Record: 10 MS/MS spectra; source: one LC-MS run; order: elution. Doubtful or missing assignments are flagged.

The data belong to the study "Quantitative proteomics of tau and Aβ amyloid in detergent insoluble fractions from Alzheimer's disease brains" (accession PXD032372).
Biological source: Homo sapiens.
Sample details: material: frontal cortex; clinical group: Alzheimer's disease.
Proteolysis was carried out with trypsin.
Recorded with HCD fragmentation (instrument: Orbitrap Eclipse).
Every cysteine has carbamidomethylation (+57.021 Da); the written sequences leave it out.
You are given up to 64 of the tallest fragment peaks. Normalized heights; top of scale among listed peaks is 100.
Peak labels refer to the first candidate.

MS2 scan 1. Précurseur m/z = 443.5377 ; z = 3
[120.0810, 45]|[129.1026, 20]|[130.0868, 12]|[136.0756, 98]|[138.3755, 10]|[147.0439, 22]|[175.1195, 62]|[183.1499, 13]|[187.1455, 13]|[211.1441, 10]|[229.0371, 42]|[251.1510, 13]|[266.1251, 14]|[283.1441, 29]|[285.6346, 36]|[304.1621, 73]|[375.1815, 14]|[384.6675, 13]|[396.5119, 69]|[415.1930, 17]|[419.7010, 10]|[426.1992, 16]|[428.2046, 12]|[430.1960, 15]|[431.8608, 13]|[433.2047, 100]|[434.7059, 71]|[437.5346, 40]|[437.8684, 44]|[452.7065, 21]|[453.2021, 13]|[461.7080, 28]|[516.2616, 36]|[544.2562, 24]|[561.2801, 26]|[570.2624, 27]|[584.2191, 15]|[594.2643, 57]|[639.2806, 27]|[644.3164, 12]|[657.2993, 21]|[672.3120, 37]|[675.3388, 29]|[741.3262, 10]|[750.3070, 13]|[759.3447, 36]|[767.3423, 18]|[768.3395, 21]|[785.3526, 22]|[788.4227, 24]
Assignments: no assignments
Possible identities: no confident match

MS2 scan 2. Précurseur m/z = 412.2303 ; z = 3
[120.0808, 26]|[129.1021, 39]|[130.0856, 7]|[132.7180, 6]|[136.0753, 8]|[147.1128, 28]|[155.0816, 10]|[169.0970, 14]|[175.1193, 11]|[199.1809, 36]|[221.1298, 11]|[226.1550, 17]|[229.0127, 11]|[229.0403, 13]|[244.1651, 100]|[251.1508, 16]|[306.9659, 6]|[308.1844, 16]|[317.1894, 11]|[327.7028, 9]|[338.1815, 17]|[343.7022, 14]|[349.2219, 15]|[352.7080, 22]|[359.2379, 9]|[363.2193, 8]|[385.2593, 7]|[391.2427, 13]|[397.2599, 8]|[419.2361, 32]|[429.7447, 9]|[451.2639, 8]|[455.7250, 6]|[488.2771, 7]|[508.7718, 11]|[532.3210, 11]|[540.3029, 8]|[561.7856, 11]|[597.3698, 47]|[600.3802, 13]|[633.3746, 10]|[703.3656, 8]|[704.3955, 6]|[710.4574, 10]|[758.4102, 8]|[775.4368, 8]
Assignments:
- y1 +K, 147.1128
- y2 +P, 244.1651
- y7, 703.3656
- b2 +PA, 169.0970
- b4 +IH, 419.2361
- b5 +I, 532.3210
- b6 +T, 633.3746
- b6 2+, 317.1894
- b7 +A, 704.3955
- b7 2+, 352.7080
- b8 +A, 775.4368
- y1-H2O, 129.1021
- y1-NH3, 130.0856
- y2-H2O, 226.1550
- b6-H2O 2+, 308.1844
- b7-H2O 2+, 343.7022
- b9-H2O 2+, 429.7447
- a4, 391.2427
- internal IH, 251.1508
Possible identities:
* PAIHITAATDPK [99%]
Calculated mass: 1233.6717 Da
Mass error: -2.2 ppm
Species: Homo sapiens
Residues the ladder does not order: P1-A2, I3-H4, T9-D10

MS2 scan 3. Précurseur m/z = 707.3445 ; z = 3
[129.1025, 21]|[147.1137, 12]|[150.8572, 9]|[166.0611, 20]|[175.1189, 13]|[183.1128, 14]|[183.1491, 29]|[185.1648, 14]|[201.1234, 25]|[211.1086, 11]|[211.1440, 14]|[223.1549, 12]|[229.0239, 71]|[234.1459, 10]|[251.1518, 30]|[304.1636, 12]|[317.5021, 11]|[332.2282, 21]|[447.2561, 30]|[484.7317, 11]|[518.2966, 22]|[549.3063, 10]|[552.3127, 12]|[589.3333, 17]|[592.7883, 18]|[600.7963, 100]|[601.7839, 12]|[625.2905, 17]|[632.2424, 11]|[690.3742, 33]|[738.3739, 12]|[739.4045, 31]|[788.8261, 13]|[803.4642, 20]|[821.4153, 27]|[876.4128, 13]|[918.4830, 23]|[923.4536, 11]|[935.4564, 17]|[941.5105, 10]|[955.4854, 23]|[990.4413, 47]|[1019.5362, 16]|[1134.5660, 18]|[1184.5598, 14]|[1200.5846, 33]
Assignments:
- y1 +K, 147.1137
- y3 +GK, 332.2282
- y4 +N(deam), 447.2561
- y5 +A, 518.2966
- y6 +A, 589.3333
- y7 +T, 690.3742
- y8 +L, 803.4642
- y9 +D, 918.4830
- y10 +T, 1019.5362
- y11 +D, 1134.5660
- y18 2+, 935.4564
- b2 +LH, 251.1518
- b6, 625.2905
- b7 +L, 738.3739
- y1-H2O, 129.1025
- y17-NH3 2+, 876.4128
- b8-H2O, 821.4153
- b9-H2O 2+, 484.7317
- a2, 223.1549
Possible identities:
* LHTTGDLTM(ox)DTDLTAAN(deam)GKK [98%]
Calculated mass: 2119.0103 Da
Mass error: +0.6 ppm
Species: Homo sapiens
Residues the ladder does not order: L1-H2, T3-D6, T8-M9, G18-K19

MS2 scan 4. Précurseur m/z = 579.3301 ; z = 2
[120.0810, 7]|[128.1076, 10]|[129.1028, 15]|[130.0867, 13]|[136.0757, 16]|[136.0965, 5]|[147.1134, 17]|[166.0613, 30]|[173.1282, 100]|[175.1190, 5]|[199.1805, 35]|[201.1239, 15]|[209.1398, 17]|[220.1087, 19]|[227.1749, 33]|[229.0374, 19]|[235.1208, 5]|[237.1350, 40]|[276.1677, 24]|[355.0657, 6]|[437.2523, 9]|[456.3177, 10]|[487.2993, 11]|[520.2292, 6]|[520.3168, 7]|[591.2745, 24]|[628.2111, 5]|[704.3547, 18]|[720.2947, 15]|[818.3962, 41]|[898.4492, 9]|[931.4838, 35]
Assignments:
- y1 +R, 175.1190
- y2 +T, 276.1677
- y4 +ED, 520.2292
- y5 +A, 591.2745
- y6 +L, 704.3547
- y7 +N, 818.3962
- y8 +L, 931.4838
- b2 +LL, 227.1749
- a2, 199.1805
Possible identities:
* LLLNLAEDTR [99%]
Calculated mass: 1156.6452 Da
Mass error: +0.4 ppm
Species: Homo sapiens
Residues the ladder does not order: E7-D8

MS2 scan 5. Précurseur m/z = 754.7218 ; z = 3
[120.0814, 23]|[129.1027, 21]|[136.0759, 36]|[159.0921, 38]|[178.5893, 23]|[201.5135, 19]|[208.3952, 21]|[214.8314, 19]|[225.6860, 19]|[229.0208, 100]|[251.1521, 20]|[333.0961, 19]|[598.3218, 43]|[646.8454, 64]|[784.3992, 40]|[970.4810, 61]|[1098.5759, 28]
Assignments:
- y10, 1098.5759
- y11 2+ +P, 598.3218
- y12 2+ +P, 646.8454
- b7, 784.3992
- b8 +W, 970.4810
- y1-H2O, 129.1027
- Imm-W, 159.0921
Possible identities:
* RQVDEGVWPPPNN(deam)LLSQSPK [25%]
* RQVDEGVWPPPN(deam)NLLSQSPK [25%]
* RQVDEGVWPPPNNLLSQ(deam)SPK [5%]
* something unlisted [45%]
Positional isomers that this scan does not fully resolve.

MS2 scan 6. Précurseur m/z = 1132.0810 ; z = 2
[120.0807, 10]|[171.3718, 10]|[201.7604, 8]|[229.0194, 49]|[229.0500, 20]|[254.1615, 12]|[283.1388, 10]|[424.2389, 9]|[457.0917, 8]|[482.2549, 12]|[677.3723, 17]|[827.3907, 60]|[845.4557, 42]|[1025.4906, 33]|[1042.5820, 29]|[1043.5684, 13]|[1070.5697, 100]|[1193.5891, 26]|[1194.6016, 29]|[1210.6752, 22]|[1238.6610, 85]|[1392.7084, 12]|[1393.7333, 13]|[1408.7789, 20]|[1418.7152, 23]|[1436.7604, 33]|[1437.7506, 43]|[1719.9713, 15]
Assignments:
- y8, 827.3907
- y10 +PT, 1025.4906
- y12 +PA, 1193.5891
- b2 +RP, 254.1615
- b7, 677.3723
- b9 +PA, 845.4557
- b11 +PQ, 1070.5697
- b13 +PA, 1238.6610
- b15 +PT, 1436.7604
- a11, 1042.5820
- Imm-F, 120.0807
- y12 isotope, 1194.6016
Possible identities:
* RPPPASAPAPQPAPTPSVGSSFF [90%]
Calculated mass: 2262.1433 Da
Mass error: +1.8 ppm
Species: Homo sapiens
Residues the ladder does not order: R1-P2, P3-A7, P8-A9, P10-Q11, P12-A13, P14-T15, P16-F23

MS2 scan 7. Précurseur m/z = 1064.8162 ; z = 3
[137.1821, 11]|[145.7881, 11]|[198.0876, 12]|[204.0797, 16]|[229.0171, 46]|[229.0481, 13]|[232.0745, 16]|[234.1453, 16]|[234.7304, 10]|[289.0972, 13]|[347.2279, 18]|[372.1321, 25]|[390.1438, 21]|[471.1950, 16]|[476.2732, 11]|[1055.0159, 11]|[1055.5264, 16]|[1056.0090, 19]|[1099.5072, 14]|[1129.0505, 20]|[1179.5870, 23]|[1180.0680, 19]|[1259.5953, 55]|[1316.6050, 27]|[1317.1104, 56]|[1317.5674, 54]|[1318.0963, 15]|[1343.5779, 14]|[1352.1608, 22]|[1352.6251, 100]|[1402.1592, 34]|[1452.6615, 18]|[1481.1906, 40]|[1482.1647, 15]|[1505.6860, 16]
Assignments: no assignments
Possible identities: no reliable match

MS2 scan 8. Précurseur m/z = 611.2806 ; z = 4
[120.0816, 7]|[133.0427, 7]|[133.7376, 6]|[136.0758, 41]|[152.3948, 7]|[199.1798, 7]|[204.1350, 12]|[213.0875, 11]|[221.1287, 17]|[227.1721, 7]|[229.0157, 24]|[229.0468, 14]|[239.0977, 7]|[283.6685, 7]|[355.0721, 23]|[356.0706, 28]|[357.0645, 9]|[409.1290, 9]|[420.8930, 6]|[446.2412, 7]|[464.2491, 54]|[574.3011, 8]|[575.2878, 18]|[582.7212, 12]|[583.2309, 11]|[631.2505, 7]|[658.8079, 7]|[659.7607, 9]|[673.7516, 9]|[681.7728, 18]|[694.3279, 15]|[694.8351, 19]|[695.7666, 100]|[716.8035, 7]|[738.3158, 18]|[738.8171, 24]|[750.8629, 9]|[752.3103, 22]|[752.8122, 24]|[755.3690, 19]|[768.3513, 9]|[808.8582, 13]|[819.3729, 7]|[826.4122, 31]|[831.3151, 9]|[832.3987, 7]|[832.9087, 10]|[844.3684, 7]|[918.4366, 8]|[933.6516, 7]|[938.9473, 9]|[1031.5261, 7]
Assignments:
- y2 +GK, 204.1350
- y4 +PY, 464.2491
- y6 +YQ, 755.3690
- y7 +A, 826.4122
- y11 2+, 658.8079
- y12 2+ +A, 694.3279
- y13 2+ +I, 750.8629
- y14 2+ +Y, 832.3987
- y5-NH3, 575.2878
- a2, 221.1287
- Imm-F, 120.0816
- Imm-C(cam), 133.0427
- Imm-Y, 136.0758
- y12 2+ isotope, 694.8351
Possible identities:
* TFCGTPDYIAPEIIAYQPYGK and a calcium ion in place of two protons (+37.947 Da), position not fixed by the fragments [40%]
* something unlisted [60%]

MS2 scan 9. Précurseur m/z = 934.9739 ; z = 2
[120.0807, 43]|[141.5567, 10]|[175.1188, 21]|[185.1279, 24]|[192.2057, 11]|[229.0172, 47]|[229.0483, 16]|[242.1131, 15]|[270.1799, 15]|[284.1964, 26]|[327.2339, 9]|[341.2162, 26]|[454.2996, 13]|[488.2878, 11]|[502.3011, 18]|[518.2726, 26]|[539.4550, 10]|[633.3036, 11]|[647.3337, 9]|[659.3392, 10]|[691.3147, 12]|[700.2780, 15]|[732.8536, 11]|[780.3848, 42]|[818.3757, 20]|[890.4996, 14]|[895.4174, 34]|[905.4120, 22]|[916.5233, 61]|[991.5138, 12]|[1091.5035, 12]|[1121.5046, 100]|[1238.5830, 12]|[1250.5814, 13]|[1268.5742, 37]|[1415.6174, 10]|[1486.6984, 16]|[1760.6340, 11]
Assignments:
- y7, 780.3848
- y8 +N(deam), 895.4174
- y10 +PE, 1121.5046
- y11 +F, 1268.5742
- b2 +IA, 185.1279
- b3 +V, 284.1964
- b5 +VA, 454.2996
- internal AVV, 270.1799
- internal AVVA, 341.2162
- Imm-F, 120.0807
Possible identities:
* IAVVAFFPEN(deam)GVSDFQK [98%]
Calculated mass: 1867.9356 Da
Mass error: -1.3 ppm
Species: Homo sapiens
Residues the ladder does not order: I1-A2, V4-A5, P8-E9, G11-K17

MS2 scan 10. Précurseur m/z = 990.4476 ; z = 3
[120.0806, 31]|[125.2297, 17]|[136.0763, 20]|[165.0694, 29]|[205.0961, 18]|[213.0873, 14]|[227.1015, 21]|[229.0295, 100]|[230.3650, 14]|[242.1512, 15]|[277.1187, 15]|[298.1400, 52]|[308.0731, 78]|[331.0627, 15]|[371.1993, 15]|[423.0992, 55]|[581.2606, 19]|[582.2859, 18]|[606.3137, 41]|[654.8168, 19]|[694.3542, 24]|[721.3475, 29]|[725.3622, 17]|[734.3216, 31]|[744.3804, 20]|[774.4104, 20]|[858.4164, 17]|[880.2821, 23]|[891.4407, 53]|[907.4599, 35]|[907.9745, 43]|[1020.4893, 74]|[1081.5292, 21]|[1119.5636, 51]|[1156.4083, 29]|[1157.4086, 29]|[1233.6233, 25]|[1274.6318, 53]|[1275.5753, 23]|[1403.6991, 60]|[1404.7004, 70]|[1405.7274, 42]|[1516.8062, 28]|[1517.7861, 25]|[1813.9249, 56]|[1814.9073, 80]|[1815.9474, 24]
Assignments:
- y4, 606.3137
- y5 +D, 721.3475
- y7 +GL, 891.4407
- y8 +E, 1020.4893
- y9 +V, 1119.5636
- y12 +GNL, 1403.6991
- y13 +L, 1516.8062
- y16 +PEA, 1813.9249
- y16 2+, 907.4599
- b2 +M(ox)C, 308.0731
- b3 +D, 423.0992
- b10, 1156.4083
- internal ALG, 242.1512
- internal PEA, 298.1400
- internal PEALGN, 582.2859
- Imm-F, 120.0806
- b10 isotope, 1157.4086
- y12 isotope, 1404.7004
Possible identities:
* M(ox)CDPGMTAFEPEALGNLVEGLDFHRF [90%]
Calculated mass: 2968.3194 Da
Mass error: +0.5 ppm
Species: Homo sapiens
Residues the ladder does not order: M1-C2, P4-E10, P11-A13, G15-L17, G20-L21, F23-F26